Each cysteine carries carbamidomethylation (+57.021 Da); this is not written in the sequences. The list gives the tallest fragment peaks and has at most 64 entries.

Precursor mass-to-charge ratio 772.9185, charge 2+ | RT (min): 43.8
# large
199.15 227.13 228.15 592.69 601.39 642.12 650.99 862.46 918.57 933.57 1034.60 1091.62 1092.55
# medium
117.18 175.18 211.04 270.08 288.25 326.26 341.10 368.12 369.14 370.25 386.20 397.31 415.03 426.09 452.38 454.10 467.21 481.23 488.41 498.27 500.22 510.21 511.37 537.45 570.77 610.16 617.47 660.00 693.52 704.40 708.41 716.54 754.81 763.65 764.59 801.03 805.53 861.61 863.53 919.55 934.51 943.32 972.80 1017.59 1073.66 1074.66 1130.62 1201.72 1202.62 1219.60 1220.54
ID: LIVQGTAGTSEEAIR (confidence 99%)
PTMs: none
Chemical formula: C65H113N19O24
Precursor neutral mass: 1543.822 Da
Marked peaks:
y1	175.18
a2	199.15
b2	227.13
y2	288.25
b3	326.26
y9^2	467.21
y4	488.41
b5	511.37
y11-18^2	537.45
y12-18^2	601.39
y5	617.47
y13-18^2	650.99
y13^2	660.00
y6	704.40
y14^2	716.54
y7	805.53
y8	862.46
y8 iso1	863.53
y9	933.57
y9 iso1	934.51
y10-17	1017.59
y10	1034.60
y11-18	1073.66
y11-18 iso1	1074.66
y11	1091.62
y11 iso1	1092.55
y12	1219.60
y12 iso1	1220.54

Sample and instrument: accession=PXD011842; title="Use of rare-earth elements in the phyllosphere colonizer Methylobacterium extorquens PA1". Taxonomy: Methylorubrum extorquens PA1. Sample conditions: strain: PA1; material: bacterial cells; setting: in planta (Arabidopsis thaliana phyllosphere). enzyme=trypsin. Spectra were acquired by HCD fragmentation; the instrument was Orbitrap Fusion. Fragment masses are of low resolution, good to about 0.5 m/z.